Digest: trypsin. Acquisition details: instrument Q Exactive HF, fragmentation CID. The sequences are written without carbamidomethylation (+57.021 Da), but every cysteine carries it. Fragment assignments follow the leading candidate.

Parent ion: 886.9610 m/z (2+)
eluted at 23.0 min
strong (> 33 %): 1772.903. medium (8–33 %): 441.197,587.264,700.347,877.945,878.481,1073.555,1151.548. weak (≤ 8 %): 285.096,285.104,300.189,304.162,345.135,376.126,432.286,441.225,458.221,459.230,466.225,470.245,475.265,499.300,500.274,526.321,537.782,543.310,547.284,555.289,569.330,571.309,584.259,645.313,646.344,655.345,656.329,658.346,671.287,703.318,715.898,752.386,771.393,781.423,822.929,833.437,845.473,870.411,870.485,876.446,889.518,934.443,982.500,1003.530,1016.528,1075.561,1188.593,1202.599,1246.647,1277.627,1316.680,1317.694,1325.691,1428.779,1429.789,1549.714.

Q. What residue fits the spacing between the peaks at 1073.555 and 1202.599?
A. The distance between the peaks is 129.044, which fits the residue mass of glutamate (E), 129.043.

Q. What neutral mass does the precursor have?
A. Evaluating 2 × (m/z − 1.00728) gives 1771.907 Da.

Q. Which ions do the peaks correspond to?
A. 304.162 = y2, 345.135 = b3, 441.197 = b4-NH3, 458.221 = b4, 543.310 = a5, 547.284 = y4, 571.309 = b5, 646.344 = y5, 658.346 = y11^2+, 700.347 = b6, 771.393 = b7, 870.485 = y7-NH3, 877.945 = precursor-H2O^2+, 1073.555 = y9, 1202.599 = y10, 1428.779 = y12, 1429.789 = y12 iso1, 1772.903 = precursor

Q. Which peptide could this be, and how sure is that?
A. ESQLLEADLQVDKER
ID confidence: 99%

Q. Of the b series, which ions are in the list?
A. b3, b4, b5, b6 and b7.

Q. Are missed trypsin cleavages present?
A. 1 in total, after K13.

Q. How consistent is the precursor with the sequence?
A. We calculate m/z 886.9549, so the error is +6.9 ppm.

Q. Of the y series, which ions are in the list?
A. y2, y4, y5, y9, y10, y11 and y12.